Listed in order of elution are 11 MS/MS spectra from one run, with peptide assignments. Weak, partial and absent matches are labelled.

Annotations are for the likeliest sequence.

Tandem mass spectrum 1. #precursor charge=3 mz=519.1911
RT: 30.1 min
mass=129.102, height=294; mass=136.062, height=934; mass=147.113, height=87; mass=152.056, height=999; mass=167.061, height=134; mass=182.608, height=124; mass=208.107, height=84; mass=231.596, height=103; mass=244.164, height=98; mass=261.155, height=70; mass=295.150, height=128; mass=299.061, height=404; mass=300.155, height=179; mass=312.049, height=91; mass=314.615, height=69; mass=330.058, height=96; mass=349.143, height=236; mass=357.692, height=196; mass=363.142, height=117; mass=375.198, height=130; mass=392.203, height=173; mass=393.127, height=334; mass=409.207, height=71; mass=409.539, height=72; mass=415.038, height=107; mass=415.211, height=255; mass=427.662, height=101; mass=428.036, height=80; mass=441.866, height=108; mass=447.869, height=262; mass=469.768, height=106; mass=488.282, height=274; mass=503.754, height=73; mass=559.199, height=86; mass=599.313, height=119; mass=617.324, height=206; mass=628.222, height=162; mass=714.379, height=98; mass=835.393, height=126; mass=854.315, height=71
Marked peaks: y1 (147.113) | y2 (261.155) | y3 (375.198) | y4 (488.282) | y5 (617.324) | y6 (714.379) | y6 2+ (357.692) | y1-H2O (129.102) | y5-H2O (599.313) | y7-H3PO4 2+ (392.203) | b3-H3PO4 (393.127)
Best hit: S[Phospho]RS[Phospho]PSS[Phospho]PELNNK (90%)
Source protein: Serine/arginine repetitive matrix protein 2 (SRRM2, Q9UQ35) | Location: 1497-1508

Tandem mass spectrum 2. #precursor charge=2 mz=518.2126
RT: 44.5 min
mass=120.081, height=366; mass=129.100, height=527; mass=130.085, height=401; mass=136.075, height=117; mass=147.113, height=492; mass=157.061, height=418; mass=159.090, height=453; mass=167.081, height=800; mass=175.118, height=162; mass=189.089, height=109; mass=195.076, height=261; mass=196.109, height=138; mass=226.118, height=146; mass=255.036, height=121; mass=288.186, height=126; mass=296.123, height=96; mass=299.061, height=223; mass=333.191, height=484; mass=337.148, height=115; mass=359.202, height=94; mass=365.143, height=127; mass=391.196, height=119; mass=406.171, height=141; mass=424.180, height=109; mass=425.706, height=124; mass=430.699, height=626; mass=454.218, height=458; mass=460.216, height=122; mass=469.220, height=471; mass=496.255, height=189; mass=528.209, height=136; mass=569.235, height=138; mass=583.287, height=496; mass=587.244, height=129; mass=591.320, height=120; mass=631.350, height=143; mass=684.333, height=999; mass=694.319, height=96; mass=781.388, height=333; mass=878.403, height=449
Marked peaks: y1 (147.113) | y2 (333.191) | y3 (496.255) | y4 (583.287) | y5 (684.333) | y6 (781.388) | y6 2+ (391.196) | b2 (255.036) | y1-H2O (129.100) | y1-NH3 (130.085) | y7-H3PO4 2+ (425.706) | b2-H3PO4 (157.061) | prec-H3PO4 2+ (469.220) | immonium Y (136.075) | immonium W (159.090)
Best hit: SS[Phospho]PTSYWK (90%); else S[Phospho]SPTSYWK (5%)
Positional isomers that this scan does not fully resolve.
Source protein: Unconventional myosin-XVIIIa (MYO18A, Q92614) | Location: 2006-2013

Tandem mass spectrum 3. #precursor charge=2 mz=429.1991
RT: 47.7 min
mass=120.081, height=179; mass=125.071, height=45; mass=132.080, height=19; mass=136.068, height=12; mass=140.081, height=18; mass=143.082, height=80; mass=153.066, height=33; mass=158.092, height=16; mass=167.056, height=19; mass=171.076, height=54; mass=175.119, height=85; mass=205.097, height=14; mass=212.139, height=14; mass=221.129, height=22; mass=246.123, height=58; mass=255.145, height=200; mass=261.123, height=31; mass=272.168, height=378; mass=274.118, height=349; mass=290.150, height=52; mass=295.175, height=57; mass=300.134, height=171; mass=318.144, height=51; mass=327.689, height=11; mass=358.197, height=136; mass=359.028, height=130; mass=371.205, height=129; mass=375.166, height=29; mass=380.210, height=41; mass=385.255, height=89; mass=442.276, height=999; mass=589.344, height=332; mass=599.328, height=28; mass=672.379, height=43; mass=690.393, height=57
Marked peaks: y1 (175.119) | y2 (272.168) | y3 (385.255) | y4 (442.276) | y5 (589.344) | y5 2+ (295.175) | y6 (690.393) | y1-NH3 (158.092) | y2-NH3 (255.145) | y6-H2O (672.379) | b2-H3PO4 (171.076) | b3-H3PO4 (318.144) | b4-H3PO4 (375.166) | prec-H3PO4 2+ (380.210) | internal-FG (205.097) | immonium F (120.081)
Best hit: S[Phospho]TFGIPR (85%); else ST[Phospho]FGIPR (10%)
Positional isomers that this scan does not fully resolve.
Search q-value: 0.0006 | Source protein: General transcription factor II-I (GTF2I, P78347) | Location: 784-790

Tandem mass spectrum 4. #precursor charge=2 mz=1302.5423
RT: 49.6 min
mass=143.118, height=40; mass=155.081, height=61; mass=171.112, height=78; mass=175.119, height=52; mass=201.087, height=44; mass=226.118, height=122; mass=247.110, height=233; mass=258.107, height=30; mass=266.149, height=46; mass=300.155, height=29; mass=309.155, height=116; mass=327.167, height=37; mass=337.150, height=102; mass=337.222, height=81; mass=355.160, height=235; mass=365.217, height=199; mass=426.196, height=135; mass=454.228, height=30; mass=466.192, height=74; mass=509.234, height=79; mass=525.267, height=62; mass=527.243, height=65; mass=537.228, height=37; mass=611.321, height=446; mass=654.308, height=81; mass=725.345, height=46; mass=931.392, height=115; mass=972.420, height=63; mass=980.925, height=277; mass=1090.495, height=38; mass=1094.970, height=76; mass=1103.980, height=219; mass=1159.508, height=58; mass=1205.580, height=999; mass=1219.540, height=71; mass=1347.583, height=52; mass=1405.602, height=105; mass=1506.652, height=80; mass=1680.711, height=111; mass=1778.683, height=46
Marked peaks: y2 (247.110) | y6 (611.321) | y17 (1778.683) | b2 (171.112) | b3 (300.155) | b5 (454.228) | b6 (525.267) | b7 (654.308) | b8 (725.345) | y11-H3PO4 (1090.495) | y12-H3PO4 (1219.540) | y14-H3PO4 (1405.602) | y15-H3PO4 (1506.652) | y17-H3PO4 (1680.711) | y23-H3PO4 2+ (1103.980) | a2 (143.118) | internal-PGA (226.118) | internal-GAE (258.107) | internal-PPA (266.149) | internal-AEPG (355.160) | internal-PPAV (365.217) | internal-PGAEA (426.196) | internal-PGAEAT (527.243)
Best hit: VAEPGAEATSSTGEESGS[Phospho]EHPPAVPM (65%); else VAEPGAEATSSTGEES[Phospho]GSEHPPAVPM (35%)
Positional isomers that this scan does not fully resolve.
Source protein: Ribosomal RNA processing protein 1 homolog B (RRP1B, Q14684) | Location: 443-468

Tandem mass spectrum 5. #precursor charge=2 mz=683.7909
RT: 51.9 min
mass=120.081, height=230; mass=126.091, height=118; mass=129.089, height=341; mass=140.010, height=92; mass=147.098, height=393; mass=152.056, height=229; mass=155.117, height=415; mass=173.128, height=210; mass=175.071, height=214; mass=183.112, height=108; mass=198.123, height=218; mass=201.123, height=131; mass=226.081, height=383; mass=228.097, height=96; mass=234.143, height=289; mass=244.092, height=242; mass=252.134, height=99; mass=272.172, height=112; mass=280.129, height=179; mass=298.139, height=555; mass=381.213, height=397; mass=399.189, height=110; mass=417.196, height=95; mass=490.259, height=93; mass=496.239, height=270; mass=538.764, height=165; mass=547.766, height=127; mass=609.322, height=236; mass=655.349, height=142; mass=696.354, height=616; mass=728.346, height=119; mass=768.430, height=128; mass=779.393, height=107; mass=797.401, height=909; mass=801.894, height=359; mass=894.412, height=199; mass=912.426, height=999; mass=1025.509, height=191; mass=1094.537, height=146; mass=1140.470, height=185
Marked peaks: y2 (234.143) | y3 (381.213) | y4 (496.239) | y5 (609.322) | y6 (696.354) | y7 (797.401) | y8 (912.426) | y9 (1025.509) | b2 (175.071) | y7-H2O (779.393) | y8-H2O (894.412) | y10-H3PO4 (1094.537) | y10-H3PO4 2+ (547.766) | b3-H3PO4 (244.092) | internal-SL-CO (173.128) | internal-SL-H2O (183.112) | internal-SL (201.123) | internal-LDTS (417.196) | immonium F (120.081)
Best hit: SSS[Phospho]LDTSLDFSK (98%)
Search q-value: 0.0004 | Source protein: UV radiation resistance-associated gene protein (UVRAG, Q9P2Y5) | Location: 548-559

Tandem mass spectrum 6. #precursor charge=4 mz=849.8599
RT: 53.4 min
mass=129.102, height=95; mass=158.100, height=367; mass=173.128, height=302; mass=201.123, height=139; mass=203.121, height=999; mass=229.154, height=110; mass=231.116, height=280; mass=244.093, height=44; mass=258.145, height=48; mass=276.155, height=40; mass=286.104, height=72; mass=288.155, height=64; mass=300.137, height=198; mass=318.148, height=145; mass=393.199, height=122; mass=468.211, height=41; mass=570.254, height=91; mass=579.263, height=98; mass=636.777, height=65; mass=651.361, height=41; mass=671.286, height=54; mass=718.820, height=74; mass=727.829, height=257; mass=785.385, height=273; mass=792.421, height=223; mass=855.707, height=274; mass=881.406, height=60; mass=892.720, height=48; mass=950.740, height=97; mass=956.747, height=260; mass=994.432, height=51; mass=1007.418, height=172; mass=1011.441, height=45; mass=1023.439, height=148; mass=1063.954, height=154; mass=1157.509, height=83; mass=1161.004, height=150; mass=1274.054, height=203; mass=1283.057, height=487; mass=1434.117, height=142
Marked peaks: y2 (276.155) | y6 (785.385) | y6 2+ (393.199) | y9 (1157.509) | y9 2+ (579.263) | y10 2+ (636.777) | b2 (231.116) | b3 (318.148) | y1-H2O (129.102) | y2-H2O (258.145) | y8-H2O (1011.441) | y9-H2O 2+ (570.254) | y11-H3PO4 2+ (671.286) | y12-H3PO4 2+ (727.829) | y17-H3PO4 2+ (1007.418) | y18-H3PO4 2+ (1063.954) | y20-H3PO4 2+ (1161.004) | y22-H3PO4 2+ (1283.057) | b3-H2O (300.137) | a2 (203.121) | internal-SI-CO (173.128) | internal-SI (201.123) | internal-DQ (244.093) | internal-SIS (288.155) | internal-PFGHLV (651.361)
Best hit: MVSISSEPFGHLVDDDDIS[Phospho]DQEDHRSEEK (90%)
Source protein: EARP and GARP complex-interacting protein 1 (EIPR1, Q53HC9) | Location: 302-330

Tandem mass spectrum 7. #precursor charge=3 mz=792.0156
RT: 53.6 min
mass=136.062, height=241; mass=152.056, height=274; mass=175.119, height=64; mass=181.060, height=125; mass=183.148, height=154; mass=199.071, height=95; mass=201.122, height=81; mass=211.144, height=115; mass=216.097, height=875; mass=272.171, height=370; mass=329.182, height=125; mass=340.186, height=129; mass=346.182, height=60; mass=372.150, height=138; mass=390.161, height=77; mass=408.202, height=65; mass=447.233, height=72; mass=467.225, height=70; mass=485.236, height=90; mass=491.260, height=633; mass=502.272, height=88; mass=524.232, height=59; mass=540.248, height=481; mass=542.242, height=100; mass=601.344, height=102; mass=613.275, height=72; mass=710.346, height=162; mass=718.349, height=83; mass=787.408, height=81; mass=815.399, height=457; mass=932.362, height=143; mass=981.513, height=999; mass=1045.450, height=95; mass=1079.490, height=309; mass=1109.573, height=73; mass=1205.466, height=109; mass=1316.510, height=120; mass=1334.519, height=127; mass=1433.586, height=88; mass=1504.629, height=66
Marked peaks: y3 (447.233) | y6 (932.362) | y7 (1045.450) | y8 (1205.466) | y9 (1334.519) | y10 (1433.586) | y11 (1504.629) | b2 (216.097) | b3 (329.182) | y9-H2O (1316.510) | b2-NH3 (199.071) | internal-PLE (340.186) | internal-PLESD (542.242)
Best hit: SQLPLESDAVEC[Carbamidomethyl]LNY[Phospho]QHYK (95%)
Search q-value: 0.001 | Source protein: Heterogeneous nuclear ribonucleoprotein K (HNRNPK, P61978) | Location: 121-139

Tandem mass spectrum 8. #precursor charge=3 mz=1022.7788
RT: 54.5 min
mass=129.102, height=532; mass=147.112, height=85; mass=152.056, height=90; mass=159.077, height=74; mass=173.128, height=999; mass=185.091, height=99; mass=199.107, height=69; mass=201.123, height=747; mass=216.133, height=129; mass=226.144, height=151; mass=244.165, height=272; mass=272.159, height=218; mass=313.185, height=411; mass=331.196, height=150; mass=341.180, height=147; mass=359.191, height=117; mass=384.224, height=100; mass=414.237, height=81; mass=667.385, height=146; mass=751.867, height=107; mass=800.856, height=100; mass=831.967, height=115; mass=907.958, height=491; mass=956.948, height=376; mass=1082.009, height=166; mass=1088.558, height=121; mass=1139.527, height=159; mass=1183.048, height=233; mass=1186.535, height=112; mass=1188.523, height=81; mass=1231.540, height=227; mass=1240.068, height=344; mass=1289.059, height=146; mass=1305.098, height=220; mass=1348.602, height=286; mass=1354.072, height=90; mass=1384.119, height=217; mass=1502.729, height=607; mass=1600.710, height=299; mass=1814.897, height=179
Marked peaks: y1 (147.112) | y2 (244.165) | y10 (1186.535) | y14 (1600.710) | y14 2+ (800.856) | y17 2+ (956.948) | y21 2+ (1188.523) | y23 2+ (1289.059) | b2 (201.123) | b3 (272.159) | b4 (359.191) | y1-H2O (129.102) | y3-H3PO4 (313.185) | y4-H3PO4 (384.224) | y10-H3PO4 (1088.558) | y14-H3PO4 (1502.729) | y14-H3PO4 2+ (751.867) | y17-H3PO4 (1814.897) | y17-H3PO4 2+ (907.958) | y20-H3PO4 2+ (1082.009) | y21-H3PO4 2+ (1139.527) | y22-H3PO4 2+ (1183.048) | y23-H3PO4 2+ (1240.068) | b4-H2O (341.180) | a2 (173.128) | a4 (331.196) | internal-AS (159.077) | internal-PS (185.091) | internal-TP (199.107) | internal-SK (216.133)
Best hit: SLASMNSDC[Carbamidomethyl]STPSKPTSESFDLELAS[Phospho]PK (85%); else SLASMNSDC[Carbamidomethyl]STPSKPTSES[Phospho]FDLELASPK (10%)
Positional isomers that this scan does not fully resolve.
Source protein: Dedicator of cytokinesis protein 2 (DOCK2, Q92608) | Location: 1647-1674

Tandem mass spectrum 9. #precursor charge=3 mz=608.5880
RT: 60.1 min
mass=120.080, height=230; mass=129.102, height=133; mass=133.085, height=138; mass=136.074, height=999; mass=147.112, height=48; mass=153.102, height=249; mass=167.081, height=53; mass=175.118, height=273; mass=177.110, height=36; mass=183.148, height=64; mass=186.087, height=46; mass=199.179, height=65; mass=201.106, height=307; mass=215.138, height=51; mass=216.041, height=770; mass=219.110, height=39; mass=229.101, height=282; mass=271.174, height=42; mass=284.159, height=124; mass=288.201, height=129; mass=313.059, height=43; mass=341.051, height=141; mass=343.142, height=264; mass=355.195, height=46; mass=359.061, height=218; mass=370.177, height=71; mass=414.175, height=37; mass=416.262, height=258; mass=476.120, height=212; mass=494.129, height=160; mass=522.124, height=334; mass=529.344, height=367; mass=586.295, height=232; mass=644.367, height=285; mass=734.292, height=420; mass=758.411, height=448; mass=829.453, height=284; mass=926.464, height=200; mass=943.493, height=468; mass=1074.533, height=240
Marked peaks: y1 (175.118) | y2 (288.201) | y3 (416.262) | y4 (529.344) | y5 (644.367) | y6 (758.411) | y7 (829.453) | y8 (943.493) | y9 (1074.533) | y10 2+ (586.295) | b2 (359.061) | b3 (522.124) | y2-NH3 (271.174) | y8-NH3 (926.464) | b2-H2O (341.051) | a1 (216.041) | a3 (494.129) | internal-NA (186.087) | internal-MP-CO (201.106) | internal-MP (229.101) | internal-PMN (343.142) | internal-PMNA (414.175) | immonium Y (136.074)
Best hit: Y[Phospho]DYMPMNANDLQLR (70%); else YDY[Phospho]MPMNANDLQLR (25%)
Positional isomers that this scan does not fully resolve.
Source protein: Tyrosine-protein kinase BTK (BTK, Q06187) | Location: 223-236

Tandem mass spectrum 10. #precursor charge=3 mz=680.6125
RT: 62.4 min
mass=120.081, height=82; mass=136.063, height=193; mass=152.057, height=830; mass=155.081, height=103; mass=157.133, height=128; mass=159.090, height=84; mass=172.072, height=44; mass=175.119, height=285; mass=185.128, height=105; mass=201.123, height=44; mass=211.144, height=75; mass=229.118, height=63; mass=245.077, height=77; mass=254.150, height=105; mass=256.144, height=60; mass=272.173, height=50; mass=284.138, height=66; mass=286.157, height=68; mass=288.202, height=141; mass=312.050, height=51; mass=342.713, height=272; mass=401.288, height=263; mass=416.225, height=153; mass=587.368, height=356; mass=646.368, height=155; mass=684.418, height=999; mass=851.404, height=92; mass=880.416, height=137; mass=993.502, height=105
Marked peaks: y1 (175.119) | y2 (288.202) | y3 (401.288) | y4 (587.368) | y5 (684.418) | y5 2+ (342.713) | b2 (229.118) | a2 (201.123) | internal-DE (245.077) | internal-PW-CO (256.144) | internal-PW (284.138) | immonium W (159.090)
Best hit: LDES[Phospho]NEDDENDPWLIR (90%)
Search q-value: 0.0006 | Source protein: Protein strawberry notch homolog 1 (SBNO1, A3KN83) | Location: 765-780

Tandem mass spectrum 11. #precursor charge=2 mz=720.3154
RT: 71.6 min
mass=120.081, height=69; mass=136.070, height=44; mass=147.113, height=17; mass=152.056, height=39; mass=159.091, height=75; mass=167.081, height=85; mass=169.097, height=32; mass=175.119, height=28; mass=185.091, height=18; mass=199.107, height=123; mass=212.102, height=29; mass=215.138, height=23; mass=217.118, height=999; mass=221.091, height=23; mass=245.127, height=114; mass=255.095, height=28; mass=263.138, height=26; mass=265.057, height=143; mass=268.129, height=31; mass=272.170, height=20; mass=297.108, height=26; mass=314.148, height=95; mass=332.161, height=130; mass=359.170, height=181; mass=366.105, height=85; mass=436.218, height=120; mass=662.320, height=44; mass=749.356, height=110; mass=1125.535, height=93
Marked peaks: y2 (217.118) | y6 (662.320) | b2 (265.057) | b3 (366.105) | y2-H2O (199.107) | b2-H3PO4 (167.081) | b3-H3PO4 (268.129) | b5-H3PO4 (436.218) | b11-H3PO4 (1125.535) | internal-PA (169.097) | internal-SP (185.091) | internal-NP (212.102) | internal-PF (245.127) | internal-PFS-H2O (314.148) | internal-PFS (332.161) | internal-PFN (359.170) | immonium F (120.081)
Best hit: S[Phospho]PTPAPFSPFNPT (80%); else SPT[Phospho]PAPFSPFNPT (10%)
Positional isomers that this scan does not fully resolve.
Source protein: ETS-related transcription factor Elf-4 (ELF4, Q99607) | Location: 641-653

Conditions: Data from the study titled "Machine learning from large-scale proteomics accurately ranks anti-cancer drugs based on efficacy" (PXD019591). Species: Homo sapiens. Proteomic and phosphoproteomic profiling of a panel of AML, esophageal and hepatocellular carcinoma cell lines, each grown in three independent cultures, to train a machine learning model that ranks anti-cancer drugs by efficacy. Runs are basal profiles without drug treatment. Recorded for this sample: material: cancer cell line. The sample was digested using trypsin. Measured on Q Exactive Plus.